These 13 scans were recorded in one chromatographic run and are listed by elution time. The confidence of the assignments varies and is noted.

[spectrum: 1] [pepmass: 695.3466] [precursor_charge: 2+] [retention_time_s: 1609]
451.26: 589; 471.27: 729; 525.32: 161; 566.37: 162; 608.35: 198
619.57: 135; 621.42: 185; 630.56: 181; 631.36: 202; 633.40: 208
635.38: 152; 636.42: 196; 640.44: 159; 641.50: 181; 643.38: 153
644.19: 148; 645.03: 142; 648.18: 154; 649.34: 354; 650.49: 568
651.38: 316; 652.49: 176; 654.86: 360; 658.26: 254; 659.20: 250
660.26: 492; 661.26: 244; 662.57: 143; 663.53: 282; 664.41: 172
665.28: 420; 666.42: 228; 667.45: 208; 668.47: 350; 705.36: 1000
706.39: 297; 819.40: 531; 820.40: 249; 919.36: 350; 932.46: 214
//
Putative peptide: AS[+27.9949]AAEINPHPAQR
Probability: 0.75
Other candidates: [+27.9949]-ASAAEINPHPAQR (prob. 0.05); something else (prob. 0.20)
Too few site-determining ions to place the modification firmly.
Matched peaks (first sequence): 471.27 [y(4)], 608.35 [y(5) +H], 705.36 [y(6) +P], 819.40 [y(7) +N], 932.46 [y(8) +I], 919.36 [b(9)], 706.39 [y(6) isotope], 820.40 [y(7) isotope]

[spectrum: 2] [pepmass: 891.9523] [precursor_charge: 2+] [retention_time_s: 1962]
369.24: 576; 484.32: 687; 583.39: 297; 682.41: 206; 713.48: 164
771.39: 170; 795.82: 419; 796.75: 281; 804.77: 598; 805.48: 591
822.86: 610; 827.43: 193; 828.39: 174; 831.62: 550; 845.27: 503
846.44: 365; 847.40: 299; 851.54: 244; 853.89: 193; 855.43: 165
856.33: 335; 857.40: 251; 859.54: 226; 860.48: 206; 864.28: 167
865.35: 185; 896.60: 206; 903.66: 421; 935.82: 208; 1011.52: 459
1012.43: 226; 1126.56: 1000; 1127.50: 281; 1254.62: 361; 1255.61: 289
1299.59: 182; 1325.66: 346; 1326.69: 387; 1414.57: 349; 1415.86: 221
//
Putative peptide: SSPSVAKDDTLVVN[+0.9840]GHR
Probability: 0.99
Matched peaks: 369.24 [y(3) +GHR], 484.32 [y(4) +N[+0.9840]], 583.39 [y(5) +V], 682.41 [y(6) +V], 896.60 [y(8) +TL], 1011.52 [y(9) +D], 1126.56 [y(10) +D], 1254.62 [y(11) +K], 1325.66 [y(12) +A], 1299.59 [b(13)], 804.77 [y(15)++ or b(16)++], 1012.43 [y(9) isotope], 1127.50 [y(10) isotope], 1255.61 [y(11) isotope]

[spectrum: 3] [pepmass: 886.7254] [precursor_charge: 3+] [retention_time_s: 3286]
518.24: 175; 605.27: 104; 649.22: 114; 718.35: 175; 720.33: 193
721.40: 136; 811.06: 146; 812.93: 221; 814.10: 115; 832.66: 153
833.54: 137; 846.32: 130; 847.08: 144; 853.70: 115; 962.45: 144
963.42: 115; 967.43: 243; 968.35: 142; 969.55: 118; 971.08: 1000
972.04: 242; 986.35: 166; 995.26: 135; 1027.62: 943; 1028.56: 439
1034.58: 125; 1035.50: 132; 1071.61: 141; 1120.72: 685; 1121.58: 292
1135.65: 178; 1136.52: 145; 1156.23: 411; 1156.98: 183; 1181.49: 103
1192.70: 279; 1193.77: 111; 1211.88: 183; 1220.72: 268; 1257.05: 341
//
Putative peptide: AFEAWLC[+57.0215]RPTS[+27.9949]SADASC[+57.0215]AMEIEK
Probability: 0.25
Other candidates: AFEAWLC[+57.0215]RPTSS[+27.9949]ADASC[+57.0215]AMEIEK (prob. 0.25); AFEAWLC[+57.0215]RPT[+27.9949]SSADASC[+57.0215]AMEIEK (prob. 0.15); AFEAWLC[+57.0215]RPTSSADAS[+27.9949]C[+57.0215]AMEIEK (prob. 0.15); something else (prob. 0.20)
Too few site-determining ions to place the modification firmly.
Protein match: Importin N-terminal domain-containing protein (TCDM_07317, V5BAA2); Position in protein: 226-248
Matched peaks (first sequence): 518.24 [y(4)], 649.22 [y(5) +M], 720.33 [y(6) +A], 967.43 [y(8) +SC[+57.0215]], 812.93 [y(15)++], 971.08 [y(17)++ +C[+57.0215]R], 1027.62 [y(18)++ +L], 1120.72 [y(19)++ +W], 1156.23 [y(20)++ +A], 1220.72 [y(21)++ +E], 605.27 [b(5)], 718.35 [b(6) +L], 1034.58 [b(8) +C[+57.0215]R], 811.06 [b(14)++], 846.32 [b(15)++ +A], 1135.65 [b(20)++], 968.35 [y(8) isotope]

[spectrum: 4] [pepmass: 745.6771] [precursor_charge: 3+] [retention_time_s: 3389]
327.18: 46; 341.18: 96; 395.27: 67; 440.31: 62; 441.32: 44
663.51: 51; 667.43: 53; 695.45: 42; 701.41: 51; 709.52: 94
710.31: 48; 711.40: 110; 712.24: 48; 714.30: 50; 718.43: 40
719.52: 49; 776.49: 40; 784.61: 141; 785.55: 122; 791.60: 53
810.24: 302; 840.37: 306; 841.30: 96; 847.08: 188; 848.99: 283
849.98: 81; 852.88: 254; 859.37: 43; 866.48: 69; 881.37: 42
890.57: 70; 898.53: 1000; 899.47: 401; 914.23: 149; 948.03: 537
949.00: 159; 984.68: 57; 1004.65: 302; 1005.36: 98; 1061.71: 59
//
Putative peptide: INLVVQFDM[+15.9949]AS[+27.9949]DADSC[+57.0215]LHR
Probability: 0.25
Other candidates: INLVVQFDM[+15.9949]ASDADS[+27.9949]C[+57.0215]LHR (prob. 0.10); something else (prob. 0.65)
Too few site-determining ions to place the modification firmly.
Matched peaks (first sequence): 711.40 [y(12)++], 784.61 [y(13)++ +F], 848.99 [y(14)++ +Q], 898.53 [y(15)++ +V], 948.03 [y(16)++ +V], 1004.65 [y(17)++ +L], 1061.71 [y(18)++ +N], 341.18 [b(3) +INL], 440.31 [b(4) +V], 667.43 [b(6) +VQ]

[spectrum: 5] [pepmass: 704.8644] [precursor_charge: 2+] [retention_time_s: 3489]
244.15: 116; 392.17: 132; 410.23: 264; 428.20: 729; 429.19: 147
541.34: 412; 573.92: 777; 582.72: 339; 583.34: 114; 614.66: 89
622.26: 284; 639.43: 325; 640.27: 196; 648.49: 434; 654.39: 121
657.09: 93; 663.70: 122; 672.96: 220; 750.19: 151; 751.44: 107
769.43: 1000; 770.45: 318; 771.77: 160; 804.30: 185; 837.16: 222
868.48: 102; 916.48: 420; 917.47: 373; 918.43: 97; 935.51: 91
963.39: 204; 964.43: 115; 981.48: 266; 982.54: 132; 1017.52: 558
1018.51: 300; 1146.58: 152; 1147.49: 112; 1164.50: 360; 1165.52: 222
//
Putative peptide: IMM[+15.9949]TFS[+27.9949]IIPSPK
Probability: 0.90
Matched peaks: 244.15 [y(2) +PK], 428.20 [y(4) +PS], 541.34 [y(5) +I], 654.39 [y(6) +I], 769.43 [y(7) +S[+27.9949]], 916.48 [y(8) +F], 1017.52 [y(9) +T], 1164.50 [y(10) +M[+15.9949]], 582.72 [y(10)++], 648.49 [y(11)++ +M], 392.17 [b(3) +IMM[+15.9949]], 640.27 [b(5) +TF], 868.48 [b(7) +S[+27.9949]I], 981.48 [b(8) +I], 410.23 [y(4)-H2O], 1146.58 [y(10)-H2O], 622.26 [b(5)-H2O], 963.39 [b(8)-H2O], 429.19 [y(4) isotope], 770.45 [y(7) isotope], 964.43 [b(8)-H2O isotope], 982.54 [b(8) isotope], 1018.51 [y(9) isotope]

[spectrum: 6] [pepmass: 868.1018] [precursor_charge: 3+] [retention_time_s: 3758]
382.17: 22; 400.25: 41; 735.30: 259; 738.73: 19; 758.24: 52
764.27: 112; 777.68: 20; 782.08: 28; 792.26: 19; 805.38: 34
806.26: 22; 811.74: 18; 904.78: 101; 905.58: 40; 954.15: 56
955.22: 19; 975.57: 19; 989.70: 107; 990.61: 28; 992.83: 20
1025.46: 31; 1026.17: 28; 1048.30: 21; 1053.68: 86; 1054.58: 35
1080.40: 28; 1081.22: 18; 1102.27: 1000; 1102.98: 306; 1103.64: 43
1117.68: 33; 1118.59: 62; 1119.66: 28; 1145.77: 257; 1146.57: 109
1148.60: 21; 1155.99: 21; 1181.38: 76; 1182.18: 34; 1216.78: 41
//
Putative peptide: GLAASPGAAVGQIVFDADS[+27.9949]AKEWSAR
Probability: 0.20
Other candidates: GLAASPGAAVGQIVFDADSAKEWS[+27.9949]AR (prob. 0.15); something else (prob. 0.65)
Too few site-determining ions to place the modification firmly.
Matched peaks (first sequence): 1148.60 [y(10)], 904.78 [y(16)++], 954.15 [y(17)++ +V], 989.70 [y(18)++ +A], 1053.68 [y(20)++ +GA], 1102.27 [y(21)++ +P], 735.30 [y(21)+++], 1145.77 [y(22)++ +S], 764.27 [y(22)+++], 1181.38 [y(23)++ +A], 1216.78 [y(24)++ +A], 400.25 [b(5)], 382.17 [b(5)-H2O]

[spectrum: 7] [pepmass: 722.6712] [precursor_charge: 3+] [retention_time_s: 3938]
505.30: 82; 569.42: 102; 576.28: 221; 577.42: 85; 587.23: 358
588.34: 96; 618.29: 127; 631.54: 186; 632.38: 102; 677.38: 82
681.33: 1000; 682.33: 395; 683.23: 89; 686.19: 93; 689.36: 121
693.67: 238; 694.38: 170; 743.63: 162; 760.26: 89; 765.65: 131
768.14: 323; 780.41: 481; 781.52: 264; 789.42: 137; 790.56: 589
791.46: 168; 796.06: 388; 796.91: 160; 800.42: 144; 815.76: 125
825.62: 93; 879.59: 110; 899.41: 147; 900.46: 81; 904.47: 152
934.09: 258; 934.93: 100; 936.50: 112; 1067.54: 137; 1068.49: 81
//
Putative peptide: DAISAEPDSASDQVVPS[+27.9949]FFR
Probability: 0.35
Other candidates: something else (prob. 0.65)
Matched peaks: 681.33 [y(5)], 780.41 [y(6) +V], 879.59 [y(7) +V], 790.56 [y(14)++], 934.09 [y(17)++ +SAE], 587.23 [b(6)], 743.63 [b(15)++], 588.34 [b(6) isotope], 682.33 [y(5) isotope], 781.52 [y(6) isotope]

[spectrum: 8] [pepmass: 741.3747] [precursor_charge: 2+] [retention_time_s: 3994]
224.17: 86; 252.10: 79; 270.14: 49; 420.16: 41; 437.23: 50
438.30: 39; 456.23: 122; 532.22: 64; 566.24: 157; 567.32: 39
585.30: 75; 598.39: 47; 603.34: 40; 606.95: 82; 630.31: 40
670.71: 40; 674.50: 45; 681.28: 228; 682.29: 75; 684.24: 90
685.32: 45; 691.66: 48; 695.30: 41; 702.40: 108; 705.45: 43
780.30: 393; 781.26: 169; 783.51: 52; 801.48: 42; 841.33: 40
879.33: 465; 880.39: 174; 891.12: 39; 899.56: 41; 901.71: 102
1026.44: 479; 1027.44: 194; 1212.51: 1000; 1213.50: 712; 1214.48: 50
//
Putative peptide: [+42.0106]-VKWFVVDEFDR
Probability: 0.70
Other candidates: VK[+42.0106]WFVVDEFDR (prob. 0.15); something else (prob. 0.15)
Too few site-determining ions to place the modification firmly.
Protein match: RNA helicase (TCDM_04204, V5B1V6); Position in protein: 186-196
Matched peaks (first sequence): 437.23 [y(3) +FDR], 566.24 [y(4) +E], 681.28 [y(5) +D], 780.30 [y(6) +V], 879.33 [y(7) +V], 1026.44 [y(8) +F], 1212.51 [y(9) +W], 606.95 [y(9)++], 670.71 [y(10)++ +K], 270.14 [b(2) +[+42.0106]-VK], 456.23 [b(3) +W], 603.34 [b(4) +F], 702.40 [b(5) +V], 801.48 [b(6) +V], 420.16 [y(3)-NH3], 252.10 [b(2)-H2O], 585.30 [b(4)-H2O], 684.24 [b(5)-H2O], 783.51 [b(6)-H2O], 899.56 [b(7)-NH3], 567.32 [y(4) isotope], 682.29 [y(5) isotope], 781.26 [y(6) isotope], 880.39 [y(7) isotope], 1213.50 [y(9) isotope]

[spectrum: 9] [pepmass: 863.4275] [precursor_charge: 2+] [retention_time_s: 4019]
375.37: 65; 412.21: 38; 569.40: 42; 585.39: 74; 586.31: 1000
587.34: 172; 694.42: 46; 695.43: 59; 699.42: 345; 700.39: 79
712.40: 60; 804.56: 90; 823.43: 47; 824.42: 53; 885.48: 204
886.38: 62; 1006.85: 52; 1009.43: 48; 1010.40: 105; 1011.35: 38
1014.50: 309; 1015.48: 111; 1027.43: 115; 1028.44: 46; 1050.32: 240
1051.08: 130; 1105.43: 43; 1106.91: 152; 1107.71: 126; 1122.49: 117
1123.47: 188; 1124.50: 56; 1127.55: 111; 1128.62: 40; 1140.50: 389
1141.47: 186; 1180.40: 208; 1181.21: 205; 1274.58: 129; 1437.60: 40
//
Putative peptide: NSSYFIEWIPNN[+0.9840]IK
Probability: 0.65
Other candidates: NSSYFIEWIPN[+0.9840]NIK (prob. 0.30)
Too few site-determining ions to place the modification firmly.
Matched peaks (first sequence): 375.37 [y(3) +N[+0.9840]IK], 586.31 [y(5) +PN], 699.42 [y(6) +I], 885.48 [y(7) +W], 1014.50 [y(8) +E], 1127.55 [y(9) +I], 1274.58 [y(10) +F], 1437.60 [y(11) +Y], 712.40 [b(6)], 1027.43 [b(8) +EW], 1140.50 [b(9) +I], 569.40 [y(5)-NH3], 694.42 [b(6)-H2O], 695.43 [b(6)-NH3], 823.43 [b(7)-H2O], 824.42 [b(7)-NH3], 1009.43 [b(8)-H2O], 1010.40 [b(8)-NH3], 1122.49 [b(9)-H2O], 1123.47 [b(9)-NH3], 587.34 [y(5) isotope], 700.39 [y(6) isotope], 886.38 [y(7) isotope], 1011.35 [b(8)-NH3 isotope], 1015.48 [y(8) isotope], 1028.44 [b(8) isotope], 1124.50 [b(9)-NH3 isotope], 1128.62 [y(9) isotope], 1141.47 [b(9) isotope]

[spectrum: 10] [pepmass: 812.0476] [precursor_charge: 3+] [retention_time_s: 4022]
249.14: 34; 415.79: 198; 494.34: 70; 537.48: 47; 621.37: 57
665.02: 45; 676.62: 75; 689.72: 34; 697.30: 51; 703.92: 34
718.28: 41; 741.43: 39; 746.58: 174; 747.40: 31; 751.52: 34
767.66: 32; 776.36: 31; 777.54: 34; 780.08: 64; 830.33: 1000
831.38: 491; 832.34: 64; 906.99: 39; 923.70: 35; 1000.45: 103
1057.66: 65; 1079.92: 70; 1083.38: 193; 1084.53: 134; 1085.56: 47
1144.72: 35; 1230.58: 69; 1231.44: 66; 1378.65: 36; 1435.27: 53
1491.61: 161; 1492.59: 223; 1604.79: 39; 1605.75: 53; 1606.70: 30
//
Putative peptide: YLPYC[+57.0215]TT[+27.9949]GVFFGGIPEDENVK
Probability: 0.20
Other candidates: YLPYC[+57.0215]T[+27.9949]TGVFFGGIPEDENVK (prob. 0.15); something else (prob. 0.65)
Too few site-determining ions to place the modification firmly.
Matched peaks (first sequence): 830.33 [y(7)], 415.79 [y(7)++], 1000.45 [y(9) +GI], 1079.92 [y(19)++], 697.30 [b(5)], 1083.38 [b(9)], 1230.58 [b(10) +F], 718.28 [b(12)++ +FG], 1491.61 [b(13) +G], 746.58 [b(13)++], 1604.79 [b(14) +I], 1144.72 [b(20)++], 906.99 [b(16)-H2O++], 249.14 [a(2)], 831.38 [y(7) isotope], 1084.53 [b(9) isotope], 1231.44 [b(10) isotope]

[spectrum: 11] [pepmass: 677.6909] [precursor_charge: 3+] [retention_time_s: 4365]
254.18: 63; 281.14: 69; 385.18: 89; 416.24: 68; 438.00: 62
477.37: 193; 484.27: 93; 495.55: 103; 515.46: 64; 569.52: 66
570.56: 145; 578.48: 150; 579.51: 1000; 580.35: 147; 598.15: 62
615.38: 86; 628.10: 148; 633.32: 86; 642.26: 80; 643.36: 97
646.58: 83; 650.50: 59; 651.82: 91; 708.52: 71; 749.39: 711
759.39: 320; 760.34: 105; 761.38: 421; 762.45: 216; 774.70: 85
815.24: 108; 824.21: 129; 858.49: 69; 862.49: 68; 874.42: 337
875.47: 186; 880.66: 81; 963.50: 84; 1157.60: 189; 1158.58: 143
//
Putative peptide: [+26.0157]-NLMVNYIPTTVDEVQLR
Probability: 0.85
Other candidates: something else (prob. 0.15)
Matched peaks: 416.24 [y(3) +QLR], 515.46 [y(4) +V], 759.39 [y(6) +DE], 858.49 [y(7) +V], 1157.60 [y(10) +PTT], 579.51 [y(10)++], 774.70 [y(13)++ +NYI], 824.21 [y(14)++ +V], 254.18 [b(2) +[+26.0157]-NL], 385.18 [b(3) +M], 484.27 [b(4) +V], 598.15 [b(5) +N], 761.38 [b(6) +Y], 874.42 [b(7) +I], 708.52 [y(12)-H2O++], 880.66 [y(15)-H2O++], 477.37 [b(8)-H2O++], 578.48 [b(10)-H2O++], 628.10 [b(11)-H2O++], 760.34 [y(6) isotope], 762.45 [b(6) isotope], 875.47 [b(7) isotope], 1158.58 [y(10) isotope]

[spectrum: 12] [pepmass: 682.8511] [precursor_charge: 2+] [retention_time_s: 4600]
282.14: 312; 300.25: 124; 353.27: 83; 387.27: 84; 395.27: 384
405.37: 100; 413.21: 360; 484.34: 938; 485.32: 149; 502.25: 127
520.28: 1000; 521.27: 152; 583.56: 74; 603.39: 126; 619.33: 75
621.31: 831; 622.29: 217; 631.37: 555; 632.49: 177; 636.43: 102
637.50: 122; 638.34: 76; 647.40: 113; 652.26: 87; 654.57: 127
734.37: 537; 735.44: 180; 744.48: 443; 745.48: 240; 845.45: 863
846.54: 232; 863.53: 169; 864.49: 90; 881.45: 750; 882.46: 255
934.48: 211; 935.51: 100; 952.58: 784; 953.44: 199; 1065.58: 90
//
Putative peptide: [+27.9949]-GLTIAFLTDEEK
Probability: 0.90
Protein match: RNA helicase (TCDM_04204, V5B1V6); Position in protein: 381-392
Matched peaks: 405.37 [y(3) +EEK], 520.28 [y(4) +D], 621.31 [y(5) +T], 734.37 [y(6) +L], 881.45 [y(7) +F], 952.58 [y(8) +A], 1065.58 [y(9) +I], 300.25 [b(3) +[+27.9949]-GLT], 413.21 [b(4) +I], 484.34 [b(5) +A], 631.37 [b(6) +F], 744.48 [b(7) +L], 845.45 [b(8) +T], 387.27 [y(3)-H2O], 502.25 [y(4)-H2O], 863.53 [y(7)-H2O], 934.48 [y(8)-H2O], 282.14 [b(3)-H2O], 395.27 [b(4)-H2O], 603.39 [a(6) or y(5)-H2O], 485.32 [b(5) isotope], 521.27 [y(4) isotope], 622.29 [y(5) isotope], 632.49 [b(6) isotope], 735.44 [y(6) isotope], 745.48 [b(7) isotope], 846.54 [b(8) isotope], 864.49 [y(7)-H2O isotope], 882.46 [y(7) isotope], 953.44 [y(8) isotope]

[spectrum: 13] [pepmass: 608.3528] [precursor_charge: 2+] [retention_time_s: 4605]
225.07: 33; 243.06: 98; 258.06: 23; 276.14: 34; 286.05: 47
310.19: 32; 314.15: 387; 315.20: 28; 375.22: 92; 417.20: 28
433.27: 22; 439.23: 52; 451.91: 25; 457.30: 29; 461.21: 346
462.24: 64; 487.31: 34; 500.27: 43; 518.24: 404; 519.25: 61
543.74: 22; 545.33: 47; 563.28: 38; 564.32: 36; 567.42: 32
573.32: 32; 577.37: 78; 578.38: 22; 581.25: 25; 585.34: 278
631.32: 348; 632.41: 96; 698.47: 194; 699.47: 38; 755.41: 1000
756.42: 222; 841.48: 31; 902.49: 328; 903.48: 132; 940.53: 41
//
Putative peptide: [+27.9949]-TLAFGIPIVEK
Probability: 0.90
Protein match: RNA helicase (TCDM_07268, V5BEY7); Position in protein: 101-111
Matched peaks: 276.14 [y(2) +EK], 375.22 [y(3) +V], 585.34 [y(5) +PI], 698.47 [y(6) +I], 755.41 [y(7) +G], 902.49 [y(8) +F], 451.91 [y(8)++], 487.31 [y(9)++ +A], 243.06 [b(2) +[+27.9949]-TL], 314.15 [b(3) +A], 461.21 [b(4) +F], 518.24 [b(5) +G], 631.32 [b(6) +I], 841.48 [b(8) +PI], 940.53 [b(9) +V], 258.06 [y(2)-H2O], 567.42 [y(5)-H2O], 225.07 [b(2)-H2O], 500.27 [b(5)-H2O], 433.27 [a(4)], 462.24 [b(4) isotope], 519.25 [b(5) isotope], 632.41 [b(6) isotope], 699.47 [y(6) isotope], 756.42 [y(7) isotope], 903.48 [y(8) isotope]

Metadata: The biological material was derived from Trypanosoma cruzi Dm28c. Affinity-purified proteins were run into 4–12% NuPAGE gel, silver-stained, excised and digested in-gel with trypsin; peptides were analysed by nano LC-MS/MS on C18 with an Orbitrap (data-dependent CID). Recorded for this sample: strain: Dm28c; treatment: pull-down bait TcSub2. Digested with trypsin. Acquisition was done on LTQ Orbitrap XL ETD. Fragment m/z values are accurate only to about 0.5.